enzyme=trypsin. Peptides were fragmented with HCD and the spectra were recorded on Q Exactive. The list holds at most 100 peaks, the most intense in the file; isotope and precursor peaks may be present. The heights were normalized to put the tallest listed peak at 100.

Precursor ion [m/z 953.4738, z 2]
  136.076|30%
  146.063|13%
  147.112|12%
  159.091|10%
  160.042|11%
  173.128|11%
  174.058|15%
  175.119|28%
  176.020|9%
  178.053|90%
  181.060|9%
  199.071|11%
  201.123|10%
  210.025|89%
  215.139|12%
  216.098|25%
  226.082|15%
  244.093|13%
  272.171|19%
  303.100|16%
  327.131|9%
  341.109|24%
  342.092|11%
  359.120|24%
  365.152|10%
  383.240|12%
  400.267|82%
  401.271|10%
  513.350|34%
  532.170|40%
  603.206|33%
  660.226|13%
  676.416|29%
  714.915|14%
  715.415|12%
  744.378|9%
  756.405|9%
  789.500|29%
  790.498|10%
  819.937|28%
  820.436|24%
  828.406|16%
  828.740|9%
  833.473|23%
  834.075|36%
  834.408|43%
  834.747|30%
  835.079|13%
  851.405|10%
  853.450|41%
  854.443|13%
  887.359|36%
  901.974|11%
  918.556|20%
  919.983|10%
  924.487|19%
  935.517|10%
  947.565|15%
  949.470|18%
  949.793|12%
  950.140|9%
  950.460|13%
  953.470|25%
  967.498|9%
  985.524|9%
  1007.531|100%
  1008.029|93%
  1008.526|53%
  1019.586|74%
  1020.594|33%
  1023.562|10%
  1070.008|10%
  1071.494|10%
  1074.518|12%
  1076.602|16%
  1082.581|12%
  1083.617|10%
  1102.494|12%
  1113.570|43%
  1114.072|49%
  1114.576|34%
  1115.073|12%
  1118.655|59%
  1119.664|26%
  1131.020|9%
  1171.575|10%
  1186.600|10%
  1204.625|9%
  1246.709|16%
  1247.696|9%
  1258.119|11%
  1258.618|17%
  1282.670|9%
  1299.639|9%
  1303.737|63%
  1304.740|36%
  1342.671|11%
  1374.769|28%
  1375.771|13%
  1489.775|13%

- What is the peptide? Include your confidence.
  [+42.0106]-MENDAGQVTELYIPRK [0.99]

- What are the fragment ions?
  - 147.112: y1
- 400.267: y3
- 513.350: y4
- 676.416: y5
- 789.500: y6
- 1019.586: y8
- 1118.655: y9
- 1246.709: y10
- 1303.737: y11
- 1374.769: y12
- 174.058: b1
- 303.100: b2
- 532.170: b4
- 603.206: b5
- 660.226: b6
- 887.359: b8
- 383.240: y3-NH3
- 146.063: a1
- 953.470: p^2
- 244.093: DAG internal
- 341.109: END-H2O internal
- 359.120: END internal
- 136.076: imm. Y
- 401.271: y3 isotope
- 790.498: y6 isotope
- 1020.594: y8 isotope
- 1119.664: y9 isotope
- 1304.740: y11 isotope
- 1375.771: y12 isotope